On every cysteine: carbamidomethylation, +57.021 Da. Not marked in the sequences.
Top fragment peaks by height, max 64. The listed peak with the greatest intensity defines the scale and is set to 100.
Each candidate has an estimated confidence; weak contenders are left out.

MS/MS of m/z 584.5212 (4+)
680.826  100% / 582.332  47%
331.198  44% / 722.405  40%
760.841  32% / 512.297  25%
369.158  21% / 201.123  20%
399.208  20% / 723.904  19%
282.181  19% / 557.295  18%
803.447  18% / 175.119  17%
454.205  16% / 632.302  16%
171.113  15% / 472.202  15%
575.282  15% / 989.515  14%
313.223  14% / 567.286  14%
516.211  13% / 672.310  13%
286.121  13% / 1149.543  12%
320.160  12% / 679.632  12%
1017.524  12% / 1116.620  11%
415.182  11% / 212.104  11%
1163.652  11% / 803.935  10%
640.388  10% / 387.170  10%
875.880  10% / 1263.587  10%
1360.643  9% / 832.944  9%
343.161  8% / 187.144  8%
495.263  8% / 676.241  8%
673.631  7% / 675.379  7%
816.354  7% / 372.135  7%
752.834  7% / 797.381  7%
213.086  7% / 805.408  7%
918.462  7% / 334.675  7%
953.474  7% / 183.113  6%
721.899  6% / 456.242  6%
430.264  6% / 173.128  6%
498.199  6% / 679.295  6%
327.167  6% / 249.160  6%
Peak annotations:
ion	m/z
y1	175.119
y3	399.208
y4	512.297
y5	640.388
y6	803.447
y8	989.515
y8^2+	495.263
y9	1149.543
y9^2+	575.282
y10	1263.587
y10^2+	632.302
y11	1360.643
y11^2+	680.826
y12^2+	760.841
y14^2+	875.880
y17^3+	679.295
b2	201.123
y11-NH3^2+	672.310
y13-H2O^2+	816.354
b2-H2O	183.113
b3-H2O	282.181
b6-H2O	567.286
b8-H2O	797.381
a2	173.128
PN internal	212.104
PGM internal	286.121
CPN internal	372.135
PGMT internal	387.170
PGMTE internal	516.211
PGMTEC internal	676.241
y17^3+ M+1	679.632
Shortlist:
* ISVPGMTECPNCGEYKLSHR, probability 99%
Mods: only the fixed ones | Formula: C97H155N29O32S3 | Calculated mass: 2334.0555 Da | Precursor error: +0.1 ppm | Matched intensity: 53% | Source protein: Large ribosomal subunit protein bL32 (rpmF, P66209) | Location: 22-41 | Species: Staphylococcus aureus | Neutral mass: 2334.056 Da

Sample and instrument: The biological material was derived from Staphylococcus aureus. Conditions of this sample: material: cytoplasmic proteins; method: label-free nanoLC-MS/MS. Proteins were subjected to digestion with trypsin.